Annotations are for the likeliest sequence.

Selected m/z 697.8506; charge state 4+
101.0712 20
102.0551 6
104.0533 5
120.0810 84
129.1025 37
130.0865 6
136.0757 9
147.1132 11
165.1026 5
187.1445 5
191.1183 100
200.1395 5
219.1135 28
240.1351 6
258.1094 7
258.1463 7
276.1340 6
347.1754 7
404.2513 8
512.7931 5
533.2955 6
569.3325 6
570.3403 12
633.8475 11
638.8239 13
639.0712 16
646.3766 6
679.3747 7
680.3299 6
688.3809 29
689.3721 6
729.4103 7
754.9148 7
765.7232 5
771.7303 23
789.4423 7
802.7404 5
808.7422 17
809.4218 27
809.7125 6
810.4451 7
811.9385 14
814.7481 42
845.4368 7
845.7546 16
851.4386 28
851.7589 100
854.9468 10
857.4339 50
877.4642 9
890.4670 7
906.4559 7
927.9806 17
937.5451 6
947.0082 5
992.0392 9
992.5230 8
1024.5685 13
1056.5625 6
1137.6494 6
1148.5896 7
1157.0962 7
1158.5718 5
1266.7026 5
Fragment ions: y1 +K = 147.1132 | y3 +KE = 404.2513 | y4 +E = 533.2955 | y5 +I = 646.3766 | y7 +KY = 937.5451 | y8 +S = 1024.5685 | y8^2 = 512.7931 | y9 +L = 1137.6494 | y9^2 = 569.3325 | y10 +E = 1266.7026 | y10^2 = 633.8475 | y12^2 +LE = 754.9148 | y13^2 +N = 811.9385 | y14^2 +M = 877.4642 | y15^2 +T = 927.9806 | y16^2 +K = 992.0392 | y17^2 +E = 1056.5625 | y19^2 +SN = 1157.0962 | y19^3 = 771.7303 | y20^3 +E = 814.7481 | y21^3 +Q = 857.4339 | y22^3 +F = 906.4559 | b2 +AF = 219.1135 | b3 +Q = 347.1754 | y1-H2O = 129.1025 | y1-NH3 = 130.0865 | y2-H2O = 258.1463 | y11-H2O^2 = 689.3721 | y19-NH3^2 = 1148.5896 | a2 = 191.1183 | internal QE = 258.1094 | internal FQ = 276.1340 | imm. Q = 101.0712 | imm. E = 102.0551 | imm. M = 104.0533 | imm. F = 120.0810 | imm. Y = 136.0757
Candidates, best first:
#1 AFQESNEKTMNLEELSKYIEKEK	very high
Calculated mass: 2787.3637 Da | Mass error: +3.4 ppm | Intensity explained: 62% | Observed mass: 2787.373 Da

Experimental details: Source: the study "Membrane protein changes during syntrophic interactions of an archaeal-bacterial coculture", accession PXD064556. The study's record names Nitratidesulfovibrio vulgaris str. Hildenborough and Methanococcus maripaludis S2. Sample details: treatment: monoculture; material: whole cells; medium: CCMA medium, anaerobic, 37 °C; time: stationary phase. The peptides result from digestion with trypsin. The fragmentation method was HCD, and the measurements were made on Orbitrap Exploris 480.